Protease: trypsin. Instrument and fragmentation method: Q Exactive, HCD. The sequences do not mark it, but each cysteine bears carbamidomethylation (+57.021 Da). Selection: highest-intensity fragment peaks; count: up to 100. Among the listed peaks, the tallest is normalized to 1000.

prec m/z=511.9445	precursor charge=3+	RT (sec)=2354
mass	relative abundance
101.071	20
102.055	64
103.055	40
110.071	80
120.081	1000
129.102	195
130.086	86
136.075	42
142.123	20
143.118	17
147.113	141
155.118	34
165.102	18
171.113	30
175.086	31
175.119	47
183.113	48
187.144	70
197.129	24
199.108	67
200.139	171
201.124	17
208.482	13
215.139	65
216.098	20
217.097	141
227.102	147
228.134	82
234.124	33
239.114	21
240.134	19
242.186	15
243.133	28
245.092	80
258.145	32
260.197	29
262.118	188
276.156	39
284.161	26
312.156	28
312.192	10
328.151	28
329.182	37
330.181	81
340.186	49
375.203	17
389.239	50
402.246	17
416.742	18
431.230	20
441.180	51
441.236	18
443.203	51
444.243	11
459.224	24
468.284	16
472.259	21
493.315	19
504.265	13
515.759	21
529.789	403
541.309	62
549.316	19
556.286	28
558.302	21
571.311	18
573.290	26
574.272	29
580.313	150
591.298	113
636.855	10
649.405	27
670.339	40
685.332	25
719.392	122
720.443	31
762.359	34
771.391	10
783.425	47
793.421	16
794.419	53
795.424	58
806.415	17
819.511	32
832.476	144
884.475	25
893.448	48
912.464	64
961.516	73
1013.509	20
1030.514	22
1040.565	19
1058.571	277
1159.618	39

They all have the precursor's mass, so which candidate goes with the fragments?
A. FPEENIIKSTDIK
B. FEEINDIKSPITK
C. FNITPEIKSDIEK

It's C: FNITPEIKSDIEK. The number of matched b and y ions is 6 for A, 1 for B and 17 for C.

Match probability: 99%
Labelled peaks:
mz,ion
102.055,imm. E
120.081,imm. F
129.102,y1-H2O+
130.086,y1-NH3+
147.113,y1+
171.113,int. TP-CO
187.144,int. IT-CO
197.129,int. IT-H2O
199.108,int. TP
200.139,int. NI-CO
215.139,int. IT
227.102,int. PE
228.134,int. NI
234.124,a2+
242.186,int. IK
243.133,int. EI
245.092,b2-NH3+
258.145,y2-H2O+
262.118,b2+
276.156,y2+
312.192,int. ITP
328.151,int. TPE
329.182,int. NIT
340.186,int. PEI
375.203,b3+
389.239,y3+
416.742,y7++
441.236,int. ITPE
444.243,int. IKSD
459.224,b4-NH3+
468.284,int. PEIK
504.265,y4+
529.789,y9++
571.311,y10-H2O++
573.290,b10++
574.272,y5-NH3+
580.313,y10++
591.298,y5+
636.855,y11++
670.339,int. PEIKSD
719.392,y6+
832.476,y7+
961.516,y8+
1040.565,y9-H2O+
1058.571,y9+
1159.618,y10+
Likely co-fragmented peptide: HTGFLEISQHSQEFINR (4+), giving y1+ 175.119, b2+ 239.114, y3+ 402.246, b4+ 443.203, y4+ 549.316, b5+ 556.286, b6+ 685.332, y6+ 806.415, y7+ 893.448, b9+ 1013.509